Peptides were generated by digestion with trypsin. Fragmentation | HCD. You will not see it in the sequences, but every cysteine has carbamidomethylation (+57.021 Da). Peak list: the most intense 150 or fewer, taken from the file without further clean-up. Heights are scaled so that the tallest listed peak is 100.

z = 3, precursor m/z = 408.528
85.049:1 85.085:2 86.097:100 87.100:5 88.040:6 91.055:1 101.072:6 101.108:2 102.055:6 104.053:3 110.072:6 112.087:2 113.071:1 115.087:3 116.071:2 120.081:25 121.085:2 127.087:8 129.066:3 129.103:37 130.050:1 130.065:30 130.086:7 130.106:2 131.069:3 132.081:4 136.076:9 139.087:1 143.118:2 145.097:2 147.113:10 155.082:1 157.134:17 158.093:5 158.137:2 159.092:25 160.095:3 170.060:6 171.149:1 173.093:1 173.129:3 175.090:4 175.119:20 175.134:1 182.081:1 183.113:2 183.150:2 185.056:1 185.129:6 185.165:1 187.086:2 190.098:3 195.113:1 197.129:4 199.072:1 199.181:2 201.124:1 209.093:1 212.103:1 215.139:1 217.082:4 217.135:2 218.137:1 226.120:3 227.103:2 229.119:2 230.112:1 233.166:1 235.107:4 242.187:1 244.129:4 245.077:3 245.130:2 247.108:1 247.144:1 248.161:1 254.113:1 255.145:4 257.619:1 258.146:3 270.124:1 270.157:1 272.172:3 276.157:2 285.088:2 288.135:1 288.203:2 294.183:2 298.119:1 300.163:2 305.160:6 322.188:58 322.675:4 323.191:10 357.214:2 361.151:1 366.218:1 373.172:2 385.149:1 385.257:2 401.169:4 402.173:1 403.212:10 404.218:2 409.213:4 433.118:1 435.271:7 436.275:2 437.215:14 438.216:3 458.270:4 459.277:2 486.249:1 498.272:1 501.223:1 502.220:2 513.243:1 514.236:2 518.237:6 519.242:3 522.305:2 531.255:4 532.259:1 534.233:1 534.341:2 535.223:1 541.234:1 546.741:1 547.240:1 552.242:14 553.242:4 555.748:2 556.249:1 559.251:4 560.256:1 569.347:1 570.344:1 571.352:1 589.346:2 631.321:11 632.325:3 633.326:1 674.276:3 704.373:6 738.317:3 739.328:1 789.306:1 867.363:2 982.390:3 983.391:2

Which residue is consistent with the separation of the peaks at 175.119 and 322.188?
The difference is 147.069, which corresponds to phenylalanine (F), residue mass 147.068.

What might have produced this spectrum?
IKDEWDDFR
Confidence: 0.99
Could also be: -

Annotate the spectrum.
86.097 immonium L/I, 87.100 immonium L/I isotope, 88.040 immonium D, 101.108 immonium K, 102.055 immonium E, 112.087 immonium R-NH3, 120.081 immonium F, 121.085 immonium F isotope, 158.093 y1-NH3, 159.092 immonium W, 160.095 immonium W isotope, 175.119 y1, 217.082 int. DE-CO, 242.187 b2, 244.129 int. KD, 245.077 int. DE, 305.160 y2-NH3, 322.188 y2, 323.191 y2 isotope, 357.214 b3, 361.151 y5-NH3++, 373.172 int. KDE, 437.215 y3, 438.216 y3 isotope, 534.233 y4-H2O, 546.741 y8-H2O++, 547.240 y8-H2O++ isotope, 552.242 y4, 553.242 y4 isotope, 555.748 y8++, 556.249 y8++ isotope, 559.251 int. KDEW, 560.256 int. KDEW isotope, 738.317 y5, 867.363 y6, 982.390 y7, 983.391 y7 isotope

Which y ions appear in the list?
y1, y2, y3, y4, y5, y6, y7 and y8.